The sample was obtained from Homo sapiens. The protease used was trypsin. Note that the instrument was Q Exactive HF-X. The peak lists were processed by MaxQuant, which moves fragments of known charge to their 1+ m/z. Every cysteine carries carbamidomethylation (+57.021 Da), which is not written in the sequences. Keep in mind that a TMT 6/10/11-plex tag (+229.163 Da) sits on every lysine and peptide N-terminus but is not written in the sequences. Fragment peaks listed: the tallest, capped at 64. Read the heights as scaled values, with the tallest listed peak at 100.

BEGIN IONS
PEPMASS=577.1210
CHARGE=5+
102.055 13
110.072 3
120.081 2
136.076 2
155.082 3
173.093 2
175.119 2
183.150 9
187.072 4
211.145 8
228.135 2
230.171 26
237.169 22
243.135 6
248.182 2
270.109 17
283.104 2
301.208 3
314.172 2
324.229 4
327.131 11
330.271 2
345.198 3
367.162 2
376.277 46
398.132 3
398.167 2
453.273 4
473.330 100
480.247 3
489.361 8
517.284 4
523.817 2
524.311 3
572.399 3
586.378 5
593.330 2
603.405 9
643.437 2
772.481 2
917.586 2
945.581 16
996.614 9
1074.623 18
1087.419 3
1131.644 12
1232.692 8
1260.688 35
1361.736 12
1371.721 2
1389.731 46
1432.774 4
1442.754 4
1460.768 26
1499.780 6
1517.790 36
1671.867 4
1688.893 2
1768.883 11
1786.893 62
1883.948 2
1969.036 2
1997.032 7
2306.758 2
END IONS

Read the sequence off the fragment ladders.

At charge 5+, a precursor m/z of 577.1210 gives a neutral mass of 2880.569 Da.

y series, C-terminal end first, starting from the mass of water plus a proton (19.018):
y1 376.277: +357.259 = K(+229.16)
y2 473.330: +97.053 = P
y3 572.399: +99.069 = V
y4 643.437: +71.038 = A
y5 772.481: +129.044 = E
What remains between the final y ion and the whole peptide (MH+)? 2109.09 = an open gap

b ions in order from the N-terminus, measured from a proton (1.007):
b1 301.208: +300.201 = A with the terminal +229.16
b3 517.284: +216.076 = a gap, perhaps D + T, or E + S
b5 945.581: +428.297 = a gap, perhaps A + K(+229.16)
b6 1074.623: +129.042 = E
b7 1131.644: +57.021 = G
b8 1260.688: +129.044 = E
b9 1389.731: +129.043 = E
b10 1460.768: +71.037 = A
b11 1517.790: +57.022 = G
b13 1671.867: +154.077 = a gap, perhaps G + P
b14 1786.893: +115.026 = D
b15 1883.948: +97.055 = P
b16 1997.032: +113.084 = L/I

From b 1997.032, y 772.481 and the neutral mass: 113.07 = L/I

These singly charged ions give only part of the sequence: A[216.076][428.297]EGEEAG[154.077]DPLLEAVPK. Mass does not tell L from I, so L stands for either.

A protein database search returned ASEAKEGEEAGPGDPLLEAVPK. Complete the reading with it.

Gap 216.076 -> SE (216.075)
Gap 428.297 -> AK[+229.1629] (428.295)
Gap 154.077 -> PG (154.074)
Its calculated mass is 2880.569 Da, and the precursor gives 2880.569.

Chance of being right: 99%
Identified fragments: 102.06 (imm(E)) | 155.08 (internal GP) | 183.15 (internal PL-28) | 187.07 (internal EG) | 211.15 (internal PL) | 230.17 (whole tag) | 237.17 (y2^2) | 243.14 (internal LE) | 270.11 (internal PGD) | 301.21 (b1) | 314.17 (internal LEA) | 324.23 (internal PLL) | 327.13 (internal GPGD) | 367.16 (internal PGDP) | 376.28 (y1) | 453.27 (internal PLLE) | 473.33 (y2) | 480.25 (internal PGDPL) | 517.28 (b3) | 524.31 (internal PLLEA) | 572.40 (y3) | 593.33 (internal PGDPLL) | 643.44 (y4) | 772.48 (y5) | 917.59 (a5) | 945.58 (b5) | 1074.62 (b6) | 1131.64 (b7) | 1232.69 (a8) | 1260.69 (b8) | 1361.74 (a9) | 1371.72 (b9-18) | 1389.73 (b9) | 1432.77 (a10) | 1442.75 (b10-18) | 1460.77 (b10) | 1499.78 (b11-18) | 1517.79 (b11) | 1671.87 (b13) | 1768.88 (b14-18) | 1786.89 (b14) | 1883.95 (b15) | 1969.04 (a16) | 1997.03 (b16)